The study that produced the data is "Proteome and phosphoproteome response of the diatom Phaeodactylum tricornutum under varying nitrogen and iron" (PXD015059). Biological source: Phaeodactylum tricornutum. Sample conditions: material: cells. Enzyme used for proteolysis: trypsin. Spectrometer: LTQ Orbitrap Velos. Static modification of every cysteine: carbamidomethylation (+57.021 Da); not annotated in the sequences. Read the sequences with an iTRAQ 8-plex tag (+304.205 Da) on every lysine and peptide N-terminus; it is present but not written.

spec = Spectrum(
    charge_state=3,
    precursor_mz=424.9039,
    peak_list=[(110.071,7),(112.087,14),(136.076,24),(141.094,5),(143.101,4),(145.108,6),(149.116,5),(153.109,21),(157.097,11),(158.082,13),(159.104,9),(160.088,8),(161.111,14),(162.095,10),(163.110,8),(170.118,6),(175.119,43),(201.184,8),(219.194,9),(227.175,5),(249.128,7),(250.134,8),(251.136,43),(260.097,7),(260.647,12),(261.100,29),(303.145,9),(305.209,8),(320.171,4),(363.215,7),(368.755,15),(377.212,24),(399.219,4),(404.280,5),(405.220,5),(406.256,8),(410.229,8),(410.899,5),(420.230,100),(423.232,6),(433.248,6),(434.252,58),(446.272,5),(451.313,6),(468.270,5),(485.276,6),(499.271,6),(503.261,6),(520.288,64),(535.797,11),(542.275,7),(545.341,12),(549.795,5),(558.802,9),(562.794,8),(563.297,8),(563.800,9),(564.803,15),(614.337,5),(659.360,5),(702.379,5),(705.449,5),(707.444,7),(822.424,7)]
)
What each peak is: y1+ at 175.119 | y3+ at 423.232 | y4+ at 520.288 | y4++ at 260.647 | y6++ at 420.230 | b1+ at 434.252 | b3++ at 377.212 | b5++ at 499.271 | b6++ at 549.795 | y3-H2O+ at 405.220 | y4-NH3+ at 503.261 | y5-NH3+ at 659.360 | y6-NH3+ at 822.424 | a1+ at 406.256 | int. YR at 320.171 | immonium R-NH3 at 112.087 | immonium Y at 136.076 | tag ion at 305.209
Peptide matches:
1. EYRPFTR 0.95
Modified residues: only the fixed ones
Chemical formula: C51[13C]7H89N16[15N]O15
Share of listed intensity explained: 49%
Bond coverage: 5 of 6
Protein: Protein RER1 (PTTT1_LOCUS51864, A0A8J9SIA0)
Species: Phaeodactylum tricornutum
Neutral mass: 1271.690 Da
Residues whose order the peaks leave open: Y2-R3